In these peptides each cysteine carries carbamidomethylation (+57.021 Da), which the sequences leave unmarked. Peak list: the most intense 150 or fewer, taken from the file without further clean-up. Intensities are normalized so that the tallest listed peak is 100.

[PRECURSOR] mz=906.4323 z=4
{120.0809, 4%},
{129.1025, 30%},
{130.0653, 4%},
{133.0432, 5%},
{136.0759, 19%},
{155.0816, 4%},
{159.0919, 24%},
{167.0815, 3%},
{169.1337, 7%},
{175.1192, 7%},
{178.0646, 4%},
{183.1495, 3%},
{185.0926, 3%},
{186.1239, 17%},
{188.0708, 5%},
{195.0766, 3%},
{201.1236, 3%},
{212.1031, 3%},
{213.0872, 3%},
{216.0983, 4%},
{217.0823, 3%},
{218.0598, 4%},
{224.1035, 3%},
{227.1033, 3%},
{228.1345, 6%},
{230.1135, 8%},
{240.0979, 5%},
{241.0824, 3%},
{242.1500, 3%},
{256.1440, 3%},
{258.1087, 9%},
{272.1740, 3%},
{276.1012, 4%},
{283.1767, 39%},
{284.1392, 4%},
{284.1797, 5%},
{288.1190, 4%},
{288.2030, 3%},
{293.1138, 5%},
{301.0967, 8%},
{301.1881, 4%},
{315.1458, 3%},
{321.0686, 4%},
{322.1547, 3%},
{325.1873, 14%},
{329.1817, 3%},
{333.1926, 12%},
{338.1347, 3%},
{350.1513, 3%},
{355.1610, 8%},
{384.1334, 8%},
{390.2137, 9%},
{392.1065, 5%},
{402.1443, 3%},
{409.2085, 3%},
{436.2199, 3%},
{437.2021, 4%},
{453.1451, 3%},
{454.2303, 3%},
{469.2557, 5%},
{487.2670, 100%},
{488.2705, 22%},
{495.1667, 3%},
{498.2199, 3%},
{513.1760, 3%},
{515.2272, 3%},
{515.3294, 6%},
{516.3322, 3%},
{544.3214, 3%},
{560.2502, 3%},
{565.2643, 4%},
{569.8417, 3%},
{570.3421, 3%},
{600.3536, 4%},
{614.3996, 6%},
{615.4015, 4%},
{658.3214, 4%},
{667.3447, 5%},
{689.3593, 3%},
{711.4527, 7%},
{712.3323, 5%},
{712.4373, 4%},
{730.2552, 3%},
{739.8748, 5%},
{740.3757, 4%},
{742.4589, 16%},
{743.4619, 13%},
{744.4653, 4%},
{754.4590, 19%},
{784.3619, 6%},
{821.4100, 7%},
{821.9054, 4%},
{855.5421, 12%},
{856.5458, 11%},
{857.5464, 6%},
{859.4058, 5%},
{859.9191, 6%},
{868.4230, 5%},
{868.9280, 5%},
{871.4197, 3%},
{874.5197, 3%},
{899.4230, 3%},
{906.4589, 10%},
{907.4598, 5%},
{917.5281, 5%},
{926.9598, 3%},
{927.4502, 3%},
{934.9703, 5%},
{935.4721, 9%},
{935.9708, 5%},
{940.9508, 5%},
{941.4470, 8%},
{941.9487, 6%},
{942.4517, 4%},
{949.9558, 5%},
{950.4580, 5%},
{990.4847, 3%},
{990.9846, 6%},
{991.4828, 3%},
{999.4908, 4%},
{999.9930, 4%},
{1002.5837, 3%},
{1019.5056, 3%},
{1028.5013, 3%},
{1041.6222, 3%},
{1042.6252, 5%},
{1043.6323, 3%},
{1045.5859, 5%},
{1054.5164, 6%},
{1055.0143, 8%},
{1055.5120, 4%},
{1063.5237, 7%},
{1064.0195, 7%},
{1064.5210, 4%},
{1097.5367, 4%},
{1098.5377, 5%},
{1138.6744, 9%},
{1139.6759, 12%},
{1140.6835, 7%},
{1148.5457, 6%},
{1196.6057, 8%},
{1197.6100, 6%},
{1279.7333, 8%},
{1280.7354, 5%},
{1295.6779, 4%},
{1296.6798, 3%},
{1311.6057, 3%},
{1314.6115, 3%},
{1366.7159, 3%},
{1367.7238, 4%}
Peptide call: QEPVQFGEIGGHTQINYVQWYECGTTIPGKW [90%]
Mods: only the fixed ones
Formula: C165H236N42O49S
Intensity explained: 46%
Cleavages seen: 14 of 30
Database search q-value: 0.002
Organism: Homo sapiens
Precursor neutral mass: 3621.700 Da
Explained peaks: Imm-F = 120.0809 | Imm-C(cam) = 133.0432 | Imm-Y = 136.0759 | Imm-W = 159.0919 | internal IGG = 228.1345 | a2 = 230.1135 | b2-H2O = 240.0979 | b2-NH3 = 241.0824 | b2 = 258.1087 | internal PGK = 283.1767 | internal PGK iso1 = 284.1797 | internal PVQ = 325.1873 | y2 = 333.1926 | b3-NH3 = 338.1347 | b3 = 355.1610 | y3 = 390.2137 | b4-H2O = 436.2199 | b4-NH3 = 437.2021 | internal YEC = 453.1451 | b4 = 454.2303 | y4-H2O = 469.2557 | y4 = 487.2670 | y4 iso1 = 488.2705 | b5-NH3 = 565.2643 | y5 = 600.3536 | internal PVQFGE = 658.3214 | b6-NH3 = 712.3323 | b16-NH3^2 = 859.9191 | b16^2 = 868.4230 | b16^2 iso1 = 868.9280 | b17-H2O^2 = 940.9508 | b17-NH3^2 = 941.4470 | b17-NH3^2 iso1 = 941.9487 | b17-NH3^2 iso2 = 942.4517 | b17^2 = 949.9558 | b17^2 iso1 = 950.4580 | b18-H2O^2 = 990.4847 | b18-NH3^2 = 990.9846 | b18-NH3^2 iso1 = 991.4828 | b18^2 = 999.4908 | b18^2 iso1 = 999.9930 | y9 = 1019.5056 | b19-H2O^2 = 1054.5164 | b19-H2O^2 iso1 = 1055.0143 | b19-H2O^2 iso2 = 1055.5120 | b19^2 = 1063.5237 | b19^2 iso1 = 1064.0195 | b19^2 iso2 = 1064.5210 | y10 = 1148.5457 | y11 = 1311.6057

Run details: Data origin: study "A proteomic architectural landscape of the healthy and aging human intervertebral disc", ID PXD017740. Species of origin: Homo sapiens. Sample details: material: intervertebral disc; extract: 4M guanidine hydrochloride extract, tryptic peptides; fraction: high pH reversed-phase fraction 2. The digest was prepared with trypsin. The instrument in this experiment was Orbitrap Fusion Lumos; ions were fragmented by HCD.